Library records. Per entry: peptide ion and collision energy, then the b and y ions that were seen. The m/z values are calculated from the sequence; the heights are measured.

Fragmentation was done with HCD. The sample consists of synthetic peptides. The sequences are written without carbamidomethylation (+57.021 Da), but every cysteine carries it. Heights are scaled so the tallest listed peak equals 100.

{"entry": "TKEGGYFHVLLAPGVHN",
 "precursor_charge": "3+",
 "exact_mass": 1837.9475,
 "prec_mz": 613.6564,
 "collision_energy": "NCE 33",
 "mz": [133.061, 230.150, 270.120, 359.193, 369.188, 460.717, 510.251, 523.262, 528.801, 566.793, 594.299, 623.335, 658.854, 707.380, 707.383, 740.888, 783.367, 785.425, 805.410, 820.468, 919.536, 920.426],
 "intensity": [41.38, 34.11, 65.33, 16.50, 15.34, 52.39, 31.35, 100.00, 7.96, 17.24, 45.95, 11.88, 14.37, 30.35, 30.35, 17.74, 17.61, 8.31, 37.94, 34.18, 15.52, 16.91],
 "ann": ["y1", "b2", "y2", "b3", "y3", "b8 2+", "b9 2+", "y5", "y10 2+", "b10 2+", "y6", "b11 2+", "b12 2+", "b13 2+", "y7", "y14 2+", "b7", "b15 2+", "y15 2+", "y8", "y9", "b8"]}

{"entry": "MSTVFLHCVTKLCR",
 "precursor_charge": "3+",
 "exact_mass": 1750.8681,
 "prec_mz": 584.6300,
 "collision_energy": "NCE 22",
 "mz": [175.119, 219.080, 320.127, 419.196, 448.234, 468.741, 537.271, 576.329, 593.813, 667.347, 677.376, 709.370, 716.881, 767.405, 810.921],
 "intensity": [8.84, 23.79, 6.59, 8.99, 6.62, 6.82, 20.72, 27.76, 29.81, 96.53, 4.13, 4.98, 41.28, 98.63, 100.00],
 "ann": ["y1", "b2", "b3", "b4", "y3", "y7 2+", "y8 2+", "y4", "y9 2+", "y10 2+", "y5", "b12 2+", "y11 2+", "y12 2+", "y13 2+"]}

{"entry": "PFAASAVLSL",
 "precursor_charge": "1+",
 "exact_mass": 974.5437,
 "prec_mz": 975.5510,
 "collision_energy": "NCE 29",
 "mz": [245.128, 316.166, 387.203, 474.235, 545.272, 644.340, 660.393, 731.430, 757.424, 844.456],
 "intensity": [22.11, 61.28, 59.23, 40.58, 73.10, 100.00, 12.15, 8.80, 40.99, 23.55],
 "ann": ["b2", "b3", "b4", "b5", "b6", "b7", "y7", "y8", "b8", "b9"]}

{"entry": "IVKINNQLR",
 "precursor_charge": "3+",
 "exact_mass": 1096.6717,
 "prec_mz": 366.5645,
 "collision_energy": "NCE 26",
 "mz": [144.605, 175.119, 208.634, 213.160, 265.656, 284.694, 288.203, 322.677, 341.255, 341.716, 379.219, 405.745, 416.262, 443.267, 454.339, 492.801, 530.305, 568.382, 644.347, 682.425, 757.432, 810.483, 885.526],
 "intensity": [0.09, 8.17, 0.40, 5.16, 0.42, 0.14, 13.87, 0.22, 5.22, 1.18, 0.83, 0.12, 10.39, 91.65, 1.76, 100.00, 7.46, 1.27, 23.47, 0.54, 38.87, 0.60, 1.25],
 "ann": ["y2 2+", "y1", "y3 2+", "b2", "y4 2+", "b5 2+", "y2", "y5 2+", "b3", "b6 2+", "y6 2+", "b7 2+", "y3", "y7 2+", "b4", "y8 2+", "y4", "b5", "y5", "b6", "y6", "b7", "y7"]}

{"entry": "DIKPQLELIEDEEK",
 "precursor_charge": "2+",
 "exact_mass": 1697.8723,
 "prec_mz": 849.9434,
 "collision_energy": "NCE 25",
 "mz": [147.113, 229.118, 276.155, 357.213, 405.198, 454.266, 520.225, 582.325, 649.268, 671.840, 695.409, 735.888, 762.352, 792.430, 824.451, 875.436, 937.535, 1004.478, 1050.619, 1117.562, 1179.662, 1245.621, 1294.689, 1342.674, 1423.731, 1470.769, 1552.774],
 "intensity": [3.17, 1.81, 4.07, 4.38, 3.60, 1.16, 4.30, 1.19, 5.13, 19.04, 2.25, 39.43, 3.67, 37.40, 3.40, 5.38, 2.17, 5.74, 1.77, 5.29, 1.42, 2.82, 2.86, 100.00, 3.66, 1.91, 2.51],
 "ann": ["y1", "b2", "y2", "b3", "y3", "b4", "y4", "b5", "y5", "y11 2+", "b6", "y12 2+", "y6", "y13 2+", "b7", "y7", "b8", "y8", "b9", "y9", "b10", "y10", "b11", "y11", "b12", "y12", "b13"]}

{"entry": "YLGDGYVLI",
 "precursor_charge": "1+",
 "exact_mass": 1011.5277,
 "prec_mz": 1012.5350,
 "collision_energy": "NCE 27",
 "mz": [245.186, 277.155, 334.176, 449.203, 506.225, 669.288, 736.388, 768.356, 881.440],
 "intensity": [14.72, 26.59, 10.29, 61.47, 45.75, 98.10, 13.12, 100.00, 49.63],
 "ann": ["y2", "b2", "b3", "b4", "b5", "b6", "y7", "b7", "b8"]}

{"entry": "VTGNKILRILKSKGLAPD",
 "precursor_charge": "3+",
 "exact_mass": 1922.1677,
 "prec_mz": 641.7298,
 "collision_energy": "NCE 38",
 "mz": [134.045, 201.123, 231.098, 258.145, 302.135, 344.187, 372.188, 441.780, 498.322, 500.283, 599.369, 600.335, 618.911, 687.367, 712.453, 726.475, 811.527, 815.462, 847.046, 862.033, 882.552, 912.557, 1108.720, 1236.815],
 "intensity": [5.04, 15.43, 100.00, 0.92, 9.58, 0.98, 0.86, 1.80, 2.13, 0.75, 0.99, 1.03, 0.93, 1.20, 3.02, 1.16, 3.73, 1.20, 5.99, 4.30, 1.55, 3.51, 2.21, 1.78],
 "ann": ["y1", "b2", "y2", "b3", "y3", "y7 2+", "b4", "b8 2+", "b9 2+", "b5", "y11 2+", "y6", "b11 2+", "y7", "y13 2+", "b13 2+", "b15 2+", "y8", "b16 2+", "y16 2+", "b8", "y17 2+", "b10", "b11"]}

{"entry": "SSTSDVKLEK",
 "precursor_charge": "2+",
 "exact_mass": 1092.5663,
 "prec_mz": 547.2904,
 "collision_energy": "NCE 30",
 "mz": [147.113, 175.071, 276.155, 366.219, 389.239, 409.735, 460.258, 478.178, 503.774, 517.334, 577.246, 616.403, 731.430, 818.462, 919.509, 947.468, 1006.542],
 "intensity": [51.71, 54.88, 17.98, 4.41, 16.63, 13.55, 100.00, 11.66, 54.59, 21.68, 5.93, 21.96, 41.87, 99.32, 82.52, 19.79, 6.48],
 "ann": ["y1", "b2", "y2", "y6 2+", "y3", "y7 2+", "y8 2+", "b5", "y9 2+", "y4", "b6", "y5", "y6", "y7", "y8", "b9", "y9"]}

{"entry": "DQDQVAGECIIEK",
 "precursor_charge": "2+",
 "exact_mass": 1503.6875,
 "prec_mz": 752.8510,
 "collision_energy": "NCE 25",
 "mz": [147.113, 244.093, 276.155, 359.120, 389.239, 487.178, 502.324, 573.795, 586.247, 631.308, 657.284, 662.354, 695.338, 714.305, 791.397, 843.348, 848.418, 919.455, 1003.379, 1018.524, 1116.463, 1146.582, 1229.547, 1261.609, 1358.589],
 "intensity": [4.21, 29.15, 9.07, 12.99, 9.98, 23.68, 2.90, 0.52, 28.08, 1.64, 11.75, 8.98, 1.13, 1.79, 5.51, 2.38, 52.00, 100.00, 1.30, 32.98, 2.18, 8.54, 2.23, 18.64, 0.51],
 "ann": ["y1", "b2", "y2", "b3", "y3", "b4", "y4", "y10 2+", "b5", "y11 2+", "b6", "y5", "y12 2+", "b7", "y6", "b8", "y7", "y8", "b9", "y9", "b10", "y10", "b11", "y11", "b12"]}

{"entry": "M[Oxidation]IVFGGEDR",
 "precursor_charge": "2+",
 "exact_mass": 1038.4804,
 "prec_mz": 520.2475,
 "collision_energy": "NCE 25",
 "mz": [175.119, 261.127, 290.146, 340.654, 360.195, 390.188, 476.210, 507.264, 533.231, 564.285, 680.300, 750.349, 779.368, 892.452],
 "intensity": [2.92, 49.32, 3.98, 1.54, 47.68, 1.87, 5.53, 3.80, 34.96, 0.44, 96.09, 0.43, 100.00, 6.00],
 "ann": ["y1", "b2", "y2", "y6 2+", "b3", "y7 2+", "y4", "b4", "y5", "b5", "y6", "b7", "y7", "y8"]}

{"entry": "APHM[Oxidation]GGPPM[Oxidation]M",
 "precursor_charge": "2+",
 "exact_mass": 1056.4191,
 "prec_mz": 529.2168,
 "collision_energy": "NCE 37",
 "mz": [150.058, 169.097, 284.121, 297.094, 306.156, 332.647, 381.174, 394.146, 453.191, 491.199, 567.234, 605.242, 664.287, 761.340],
 "intensity": [24.29, 8.86, 18.40, 20.56, 17.97, 100.00, 71.24, 34.16, 7.05, 13.01, 61.77, 6.30, 32.40, 7.64],
 "ann": ["y1", "b2", "b6 2+", "y2", "b3", "b7 2+", "b8 2+", "y3", "b4", "y4", "b6", "y6", "b7", "b8"]}

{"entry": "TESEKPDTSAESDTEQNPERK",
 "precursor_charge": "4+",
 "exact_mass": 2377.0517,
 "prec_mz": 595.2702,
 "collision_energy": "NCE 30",
 "mz": [147.113, 231.098, 501.254, 529.309, 602.284, 643.352, 644.636, 666.805, 702.323, 716.661, 745.840, 759.675, 787.347, 796.363, 902.403],
 "intensity": [3.48, 28.20, 7.49, 6.96, 14.01, 4.07, 7.65, 18.35, 13.95, 100.00, 8.02, 12.43, 5.76, 5.88, 31.35],
 "ann": ["y1", "b2", "y8 2+", "y4", "y10 2+", "y5", "y17 3+", "y11 2+", "y12 2+", "y19 3+", "y13 2+", "y20 3+", "b7", "y14 2+", "y16 2+"]}

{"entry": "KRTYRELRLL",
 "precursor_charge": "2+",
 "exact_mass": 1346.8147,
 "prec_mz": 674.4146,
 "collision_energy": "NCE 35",
 "mz": [132.102, 245.186, 285.203, 401.287, 514.371, 552.325, 608.867, 610.367, 643.414, 705.415, 834.458, 1063.626],
 "intensity": [10.74, 12.88, 20.34, 19.30, 100.00, 75.10, 35.18, 14.82, 37.32, 33.41, 15.81, 16.18],
 "ann": ["y1", "y2", "b2", "y3", "y4", "b8 2+", "b9 2+", "y9 2+", "y5", "b5", "b6", "y8"]}

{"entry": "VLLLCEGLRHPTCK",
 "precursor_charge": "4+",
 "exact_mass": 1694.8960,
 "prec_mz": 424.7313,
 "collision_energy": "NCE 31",
 "mz": [147.113, 213.160, 253.126, 307.143, 321.655, 408.191, 419.866, 457.560, 484.758, 495.255, 505.244, 549.280, 629.295, 642.303, 685.837, 742.379, 798.404, 968.509, 1097.552],
 "intensity": [17.47, 24.11, 8.19, 17.13, 1.72, 9.92, 8.35, 13.24, 15.45, 11.57, 20.91, 18.69, 100.00, 2.94, 66.36, 11.80, 2.80, 3.14, 2.17],
 "ann": ["y1", "b2", "y4 2+", "y2", "y5 2+", "y3", "y10 3+", "y11 3+", "y8 2+", "y12 3+", "y4", "y9 2+", "y10 2+", "y5", "y11 2+", "y12 2+", "y6", "y8", "y9"]}